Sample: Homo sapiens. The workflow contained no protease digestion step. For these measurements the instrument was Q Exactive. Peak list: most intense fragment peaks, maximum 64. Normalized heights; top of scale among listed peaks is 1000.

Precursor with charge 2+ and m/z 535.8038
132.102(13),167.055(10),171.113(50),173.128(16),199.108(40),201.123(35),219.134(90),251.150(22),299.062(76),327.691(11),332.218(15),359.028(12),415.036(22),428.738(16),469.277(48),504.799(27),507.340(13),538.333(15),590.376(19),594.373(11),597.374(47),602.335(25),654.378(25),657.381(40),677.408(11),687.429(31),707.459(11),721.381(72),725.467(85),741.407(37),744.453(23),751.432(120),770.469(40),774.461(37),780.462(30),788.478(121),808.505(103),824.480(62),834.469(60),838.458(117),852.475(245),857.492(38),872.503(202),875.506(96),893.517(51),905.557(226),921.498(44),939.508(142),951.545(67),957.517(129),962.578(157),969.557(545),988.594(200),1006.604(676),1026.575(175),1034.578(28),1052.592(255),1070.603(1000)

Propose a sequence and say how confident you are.
* TPM[+15.9949]KKHLSL 99%

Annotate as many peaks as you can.
132.102 (y1+), 171.113 (a2+), 199.108 (b2+), 201.123 (y2-H2O+), 219.134 (y2+), 332.218 (y3+), 469.277 (y4+), 507.340 (int. KKHL), 538.333 (b5-CH4SO+), 597.374 (y5+), 602.335 (b5+), 707.459 (y6-H2O+), 721.381 (b6-H2O+), 725.467 (y6+), 751.432 (int. PM[+15.9949]KKHL), 788.478 (b7-CH4SO+), 808.505 (y7-CH4SO+), 824.480 (a7+), 834.469 (b7-H2O+), 852.475 (b7+), 872.503 (y7+), 875.506 (b8-CH4SO+), 905.557 (y8-CH4SO+), 921.498 (b8-H2O+), 939.508 (b8+), 951.545 (y8-H2O+), 969.557 (y8+), 1070.603 (precursor+)

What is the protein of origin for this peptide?
Hyccin 2 (HYCC2, Q8IXS8), residues 423 to 431.

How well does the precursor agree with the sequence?
That is an error of -2.2 ppm, since the calculated m/z is 535.8050.

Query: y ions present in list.
y1, y2, y3, y4, y5, y6, y7 and y8.

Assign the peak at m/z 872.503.
m/z 872.503, ion y7+, the last 7 residues (MKKHLSL), charge 1+.